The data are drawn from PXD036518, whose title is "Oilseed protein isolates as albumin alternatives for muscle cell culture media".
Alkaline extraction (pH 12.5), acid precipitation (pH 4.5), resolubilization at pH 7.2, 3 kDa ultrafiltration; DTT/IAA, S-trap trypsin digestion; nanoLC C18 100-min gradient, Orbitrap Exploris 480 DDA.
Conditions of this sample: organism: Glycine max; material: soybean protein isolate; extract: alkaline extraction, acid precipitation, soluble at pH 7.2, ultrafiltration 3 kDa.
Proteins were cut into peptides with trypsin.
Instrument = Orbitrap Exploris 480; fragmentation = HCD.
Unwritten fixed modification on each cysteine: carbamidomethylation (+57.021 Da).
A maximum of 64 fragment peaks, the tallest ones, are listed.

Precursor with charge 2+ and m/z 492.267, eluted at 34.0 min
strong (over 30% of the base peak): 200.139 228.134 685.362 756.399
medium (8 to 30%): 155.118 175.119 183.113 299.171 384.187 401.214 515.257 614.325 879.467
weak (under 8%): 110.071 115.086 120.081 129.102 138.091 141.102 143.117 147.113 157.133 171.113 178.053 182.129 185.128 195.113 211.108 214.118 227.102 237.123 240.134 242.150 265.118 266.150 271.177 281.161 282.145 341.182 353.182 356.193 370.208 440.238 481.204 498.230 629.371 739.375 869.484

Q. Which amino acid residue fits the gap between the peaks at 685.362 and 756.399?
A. They sit 71.037 apart, and that matches alanine (A) (residue mass 71.037).

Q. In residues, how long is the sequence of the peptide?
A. Length: 9 residues.

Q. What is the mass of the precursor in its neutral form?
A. The value is 982.519 Da, the product of (m/z − 1.00728) and 2.

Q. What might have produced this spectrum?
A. NLAAVNPER, 0.99

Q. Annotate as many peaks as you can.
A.
ion	m/z
internal-AV-CO	143.12
internal-LA-CO	157.13
internal-AV	171.11
y1	175.12
internal-LA	185.13
a2	200.14
b2-NH3	211.11
internal-VN	214.12
internal-PE	227.10
b2	228.13
internal-AAV	242.15
a3	271.18
b3-H2O	281.16
b3-NH3	282.15
b3	299.17
b4-NH3	353.18
internal-AAVN	356.19
b4	370.21
y3-NH3	384.19
y3	401.21
y4-NH3	498.23
y4	515.26
y5	614.33
y6	685.36
y7-NH3	739.38
y7	756.40
y8	869.48

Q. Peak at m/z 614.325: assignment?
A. m/z 614.325 is labelled y5, which refers to the last 5 residues (VNPER), charge 1+.

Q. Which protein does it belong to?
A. ER-binding immunoglobulin protein BIP2 (BIP2, I1KPN5, Glycine max), residues 129 to 137 (other genes whose proteins hold it: 5).

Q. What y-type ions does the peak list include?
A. y1, y3, y4, y5, y6, y7 and y8.

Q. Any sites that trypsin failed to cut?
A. No site was missed.